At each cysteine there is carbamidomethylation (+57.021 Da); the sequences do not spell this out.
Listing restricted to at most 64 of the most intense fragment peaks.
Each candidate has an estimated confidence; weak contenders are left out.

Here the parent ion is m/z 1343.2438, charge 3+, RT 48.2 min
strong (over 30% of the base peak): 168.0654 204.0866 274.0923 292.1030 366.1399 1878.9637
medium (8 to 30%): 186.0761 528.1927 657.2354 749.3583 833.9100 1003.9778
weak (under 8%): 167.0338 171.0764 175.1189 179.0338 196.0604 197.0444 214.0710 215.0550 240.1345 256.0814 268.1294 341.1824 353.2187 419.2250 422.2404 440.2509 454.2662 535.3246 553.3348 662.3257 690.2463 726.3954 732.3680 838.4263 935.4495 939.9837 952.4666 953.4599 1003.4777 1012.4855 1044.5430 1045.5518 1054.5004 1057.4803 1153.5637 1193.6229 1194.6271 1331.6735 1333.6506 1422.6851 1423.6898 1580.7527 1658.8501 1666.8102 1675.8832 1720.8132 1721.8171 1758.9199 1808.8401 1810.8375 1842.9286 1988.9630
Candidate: VLPVNVTDYCQLVR, glycosylated (about 2352 Da of glycan, composition uncertain)
Probability correct: 90%
Precursor neutral mass: 4026.710 Da
Interpreted peaks:
175.1189 → y(1)
838.4263 → y(6)
953.4599 → y(7)
1054.5004 → y(8)
1153.5637 → y(9)
732.3680 → y(12)++
935.4495 → y(7)-H2O
168.0654 → oxonium HexNAc-2H2O
186.0761 → oxonium HexNAc-H2O
204.0866 → oxonium HexNAc
274.0923 → oxonium NeuAc-H2O
292.1030 → oxonium NeuAc
366.1399 → oxonium HexHexNAc
528.1927 → oxonium Hex2HexNAc
657.2354 → oxonium HexHexNAcNeuAc
939.9837 → Y1++
1675.8832 → Y0
1878.9637 → Y1

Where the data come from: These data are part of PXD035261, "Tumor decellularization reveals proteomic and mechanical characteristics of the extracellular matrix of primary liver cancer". Sample: Homo sapiens. enzyme=trypsin. Recorded with HCD fragmentation (instrument: Orbitrap Fusion Lumos).